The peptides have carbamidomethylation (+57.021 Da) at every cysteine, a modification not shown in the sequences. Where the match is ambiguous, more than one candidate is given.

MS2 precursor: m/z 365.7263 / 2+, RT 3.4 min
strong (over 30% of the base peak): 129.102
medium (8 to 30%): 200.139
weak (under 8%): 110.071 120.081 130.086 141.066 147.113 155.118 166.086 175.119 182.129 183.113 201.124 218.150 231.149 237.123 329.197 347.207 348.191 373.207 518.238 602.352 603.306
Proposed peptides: {"KALEAAK": "medium, 80%"}
What each peak is: 129.102 -> y1-H2O, 130.086 -> y1-NH3, 147.113 -> y1, 182.129 -> b2-H2O, 183.113 -> b2-NH3, 200.139 -> b2, 201.124 -> y2-NH3, 218.150 -> y2, 602.352 -> y6

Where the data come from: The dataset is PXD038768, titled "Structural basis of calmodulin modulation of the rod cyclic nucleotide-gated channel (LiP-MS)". Sample from Bos taurus. Sample conditions: material: rod outer segment membranes. Digestion was done with trypsin. Fragmentation was carried out by HCD, with Orbitrap Exploris 480 as the instrument.